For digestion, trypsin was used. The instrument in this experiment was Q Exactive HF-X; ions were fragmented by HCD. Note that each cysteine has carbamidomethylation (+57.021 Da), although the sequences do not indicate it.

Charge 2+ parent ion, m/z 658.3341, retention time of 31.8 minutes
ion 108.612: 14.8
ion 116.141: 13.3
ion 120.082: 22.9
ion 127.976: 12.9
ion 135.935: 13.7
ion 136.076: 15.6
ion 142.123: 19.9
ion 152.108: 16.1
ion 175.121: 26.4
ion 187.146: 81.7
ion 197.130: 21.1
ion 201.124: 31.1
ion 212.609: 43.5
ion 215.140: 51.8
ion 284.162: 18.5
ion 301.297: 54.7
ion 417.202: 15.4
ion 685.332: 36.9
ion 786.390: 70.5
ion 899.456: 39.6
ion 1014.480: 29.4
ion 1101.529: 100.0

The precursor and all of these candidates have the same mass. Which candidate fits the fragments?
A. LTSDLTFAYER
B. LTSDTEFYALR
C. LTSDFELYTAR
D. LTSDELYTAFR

Candidate A: LTSDLTFAYER.

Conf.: very high, 99%
Identified fragments: 175.121 (y1), 685.332 (y5), 786.390 (y6), 899.456 (y7), 1014.480 (y8), 1101.529 (y9), 215.140 (b2), 417.202 (b4), 197.130 (b2-H2O), 284.162 (b3-H2O), 187.146 (a2), 120.082 (imm(F)), 136.076 (imm(Y))